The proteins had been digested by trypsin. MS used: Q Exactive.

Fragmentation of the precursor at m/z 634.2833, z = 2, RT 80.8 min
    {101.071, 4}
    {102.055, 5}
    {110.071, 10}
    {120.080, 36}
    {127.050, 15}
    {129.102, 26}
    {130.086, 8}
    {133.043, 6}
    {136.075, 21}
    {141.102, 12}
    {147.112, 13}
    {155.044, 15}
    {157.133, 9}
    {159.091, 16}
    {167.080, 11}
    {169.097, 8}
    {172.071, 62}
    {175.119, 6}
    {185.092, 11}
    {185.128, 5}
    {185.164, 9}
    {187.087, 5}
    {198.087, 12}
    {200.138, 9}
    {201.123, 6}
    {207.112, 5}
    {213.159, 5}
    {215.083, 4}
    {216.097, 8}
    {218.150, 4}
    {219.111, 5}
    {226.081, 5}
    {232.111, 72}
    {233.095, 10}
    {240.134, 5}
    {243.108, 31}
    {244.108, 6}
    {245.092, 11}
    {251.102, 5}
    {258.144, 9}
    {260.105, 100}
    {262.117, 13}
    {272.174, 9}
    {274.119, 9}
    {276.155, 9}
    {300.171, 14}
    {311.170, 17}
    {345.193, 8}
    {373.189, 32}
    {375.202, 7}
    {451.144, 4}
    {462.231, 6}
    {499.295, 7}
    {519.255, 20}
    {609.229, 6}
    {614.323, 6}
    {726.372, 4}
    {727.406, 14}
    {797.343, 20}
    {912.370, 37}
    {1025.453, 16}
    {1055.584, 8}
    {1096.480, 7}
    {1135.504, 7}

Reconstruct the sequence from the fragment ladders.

Precursor (2+) at m/z 634.2833: neutral mass 1266.552 Da.

y series, read from the C-terminus, starting from water plus a proton (19.018):
y1 147.112: +128.094 = K
y2 276.155: +129.043 = E
y3 462.231: +186.076 = W
y4 519.255: +57.024 = G
y6 797.343: +278.088 = a gap consistent with D + Y, or M + M(+15.99)
y7 912.370: +115.027 = D
y8 1025.453: +113.083 = L/I
y9 1096.480: +71.027 = A
Going from the last y ion to the whole peptide (MH+): 171.08 = a gap consistent with G + N

b ions read from the N-terminal end; the starting point is a proton (1.007):
b2 172.071: +171.064 = a gap consistent with G + N
b3 243.108: +71.037 = A

These singly charged ions give only part of the sequence: (171.064 Da)ALD(278.088 Da)GWEK. L stands for leucine or isoleucine, which have the same mass.

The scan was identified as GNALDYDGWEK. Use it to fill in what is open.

The gap of 171.064 is GN, calculated 171.064.
The gap of 278.088 is YD, calculated 278.090.
The peptide's calculated mass is 1266.552 Da.

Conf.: confident, 99%
Fragment annotation:
  172.07 b2+
  912.37 y7+
  243.11 b3+
  129.10 y1-H2O+
  136.08 imm(Y)
  519.26 y4+
  797.34 y6+
  159.09 imm(W)
  1025.45 y8+
  155.04 b2-NH3+
  147.11 y1+
  276.16 y2+
  258.14 y2-H2O+
  130.09 y1-NH3+
  1096.48 y9+
  462.23 y3+
  102.06 imm(E)
  226.08 b3-NH3+
  451.14 int DYDG